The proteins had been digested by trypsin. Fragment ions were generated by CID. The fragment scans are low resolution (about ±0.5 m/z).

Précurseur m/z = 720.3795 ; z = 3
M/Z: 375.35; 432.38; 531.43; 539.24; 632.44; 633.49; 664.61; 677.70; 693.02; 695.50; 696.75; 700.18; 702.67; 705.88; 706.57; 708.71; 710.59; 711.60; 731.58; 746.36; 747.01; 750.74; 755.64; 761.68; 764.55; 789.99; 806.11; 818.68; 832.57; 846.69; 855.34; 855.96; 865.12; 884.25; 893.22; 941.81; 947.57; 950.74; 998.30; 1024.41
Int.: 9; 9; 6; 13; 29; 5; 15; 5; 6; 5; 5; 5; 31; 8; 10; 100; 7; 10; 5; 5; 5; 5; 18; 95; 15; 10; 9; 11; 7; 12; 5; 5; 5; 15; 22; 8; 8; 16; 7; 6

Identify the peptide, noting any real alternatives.
YGTGSLKGFLSTDTVTVGDIK - confident

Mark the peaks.
375.35 y3 | 432.38 y4 | 531.43 y5 | 632.44 y6 | 633.49 y6 M+1 | 664.61 b13(2+) | 731.58 y7 | 755.64 b15-H2O(2+) | 764.55 b8 or b15(2+) | 806.11 b16-H2O(2+) | 832.57 y8 | 884.25 b18-H2O(2+) | 893.22 b18(2+) | 947.57 y9 | 950.74 b19(2+)